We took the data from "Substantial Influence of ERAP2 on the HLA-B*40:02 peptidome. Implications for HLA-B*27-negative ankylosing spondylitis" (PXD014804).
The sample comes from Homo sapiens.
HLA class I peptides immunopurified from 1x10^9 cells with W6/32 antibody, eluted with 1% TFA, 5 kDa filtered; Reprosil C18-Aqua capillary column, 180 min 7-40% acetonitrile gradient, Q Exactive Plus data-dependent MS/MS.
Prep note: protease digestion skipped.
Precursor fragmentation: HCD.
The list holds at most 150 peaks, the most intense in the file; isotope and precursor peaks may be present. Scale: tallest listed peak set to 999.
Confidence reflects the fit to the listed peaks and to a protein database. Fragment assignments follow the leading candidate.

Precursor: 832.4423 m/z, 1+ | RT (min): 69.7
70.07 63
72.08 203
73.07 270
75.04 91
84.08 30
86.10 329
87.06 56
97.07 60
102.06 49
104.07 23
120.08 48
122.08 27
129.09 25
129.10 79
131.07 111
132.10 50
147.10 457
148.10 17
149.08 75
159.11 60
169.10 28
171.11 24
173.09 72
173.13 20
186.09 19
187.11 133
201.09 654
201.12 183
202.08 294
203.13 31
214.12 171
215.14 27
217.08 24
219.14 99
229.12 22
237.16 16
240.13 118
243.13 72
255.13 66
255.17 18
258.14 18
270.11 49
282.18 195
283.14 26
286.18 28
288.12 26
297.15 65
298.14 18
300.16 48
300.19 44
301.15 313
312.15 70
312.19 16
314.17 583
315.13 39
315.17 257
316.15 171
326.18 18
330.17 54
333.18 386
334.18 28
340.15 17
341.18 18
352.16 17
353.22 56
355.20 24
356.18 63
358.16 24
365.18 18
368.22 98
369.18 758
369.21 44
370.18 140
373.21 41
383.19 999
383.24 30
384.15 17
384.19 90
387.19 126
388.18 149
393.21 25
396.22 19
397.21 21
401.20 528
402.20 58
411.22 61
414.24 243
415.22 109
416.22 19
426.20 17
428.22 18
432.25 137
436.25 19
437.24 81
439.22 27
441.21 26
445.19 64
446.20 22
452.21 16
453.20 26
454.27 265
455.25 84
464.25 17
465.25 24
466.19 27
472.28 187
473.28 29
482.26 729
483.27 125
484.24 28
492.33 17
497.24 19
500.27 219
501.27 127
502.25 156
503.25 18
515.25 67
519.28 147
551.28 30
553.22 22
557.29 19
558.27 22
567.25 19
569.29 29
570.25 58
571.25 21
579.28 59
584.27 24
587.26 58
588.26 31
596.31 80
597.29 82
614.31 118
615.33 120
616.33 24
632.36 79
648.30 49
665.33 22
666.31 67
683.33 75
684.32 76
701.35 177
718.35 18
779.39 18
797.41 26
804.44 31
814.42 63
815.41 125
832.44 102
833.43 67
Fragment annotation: y1 132.10, y2 219.14, y3 333.18, y4 432.25, y5 519.28, b2 243.13, b3 314.17, b4 401.20, b5 500.27, b6 614.31, b7 701.35, y2-18 201.12, y3-18 315.17, y4-18 414.24, y4-17 415.22, y5-17 502.25, b4-18 383.19, b5-18 482.26, b6-18 596.31, b6-17 597.29, b7-18 683.33, b7-17 684.32, a2 215.14, a3 286.18, a4 373.21, a5 472.28, parent-18 814.42, parent-17 815.41, parent 832.44, int SV-28 159.11, int SV-18 169.10, int EA-28 173.09, int SV 187.11, int EA 201.09, int NS 202.08, int VN 214.12, int ASV-18 240.13, int ASV 258.14, int EAS-18 270.11, int SVN-18 283.14, int EAS 288.12, int SVN 301.15, int EASV 387.19, int SVNS 388.18, imm. V 72.08, imm. L/I 86.10, imm. N 87.06, imm. E 102.06, y3 isotope 334.18, b4-18 isotope 384.19, b4 isotope 402.20, y4-17 isotope 416.22, a5 isotope 473.28, b5 isotope 501.27
Proposed peptide: LEASVNSL
P(correct): 0.99
Modified residues: none
Elemental formula: C35H61N9O14
Error: +1.5 ppm
Bond coverage: 6 of 7
Taxon: Homo sapiens
Precursor neutral mass: 831.435 Da
Stretches of unproven order: L1-E2